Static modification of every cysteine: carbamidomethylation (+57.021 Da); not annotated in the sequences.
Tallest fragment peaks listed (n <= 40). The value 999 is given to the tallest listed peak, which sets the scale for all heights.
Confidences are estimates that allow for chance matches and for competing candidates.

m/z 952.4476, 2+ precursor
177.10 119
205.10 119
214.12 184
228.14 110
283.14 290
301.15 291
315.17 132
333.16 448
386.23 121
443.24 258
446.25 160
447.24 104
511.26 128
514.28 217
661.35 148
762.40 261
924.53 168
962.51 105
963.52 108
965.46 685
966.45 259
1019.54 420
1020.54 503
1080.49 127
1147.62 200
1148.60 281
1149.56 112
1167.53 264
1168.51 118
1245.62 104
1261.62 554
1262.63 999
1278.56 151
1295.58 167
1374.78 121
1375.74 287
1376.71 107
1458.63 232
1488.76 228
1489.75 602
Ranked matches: {"GFQLYQSDPSGNYGGWK": "90%"}
Modifications: none; Theoretical neutral mass: 1902.8537 Da; Explained intensity: 23%; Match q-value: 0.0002; Protein match: Proteasome subunit alpha type-4 (PSMA4, P25789); Organism: Homo sapiens
Ions assigned: 447.24 is y4; 965.46 is y9; 1080.49 is y10; 1167.53 is y11; 1295.58 is y12; 205.10 is b2; 333.16 is b3; 446.25 is b4; 1278.56 is y12-NH3; 177.10 is a2

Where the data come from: Biological source: Homo sapiens. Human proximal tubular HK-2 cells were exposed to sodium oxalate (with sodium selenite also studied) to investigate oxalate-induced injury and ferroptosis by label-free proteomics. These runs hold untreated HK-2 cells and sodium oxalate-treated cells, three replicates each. Recorded for this sample: strain: HK-2; material: cells. The digest was prepared with trypsin. The instrument in this experiment was Q Exactive; ions were fragmented by HCD.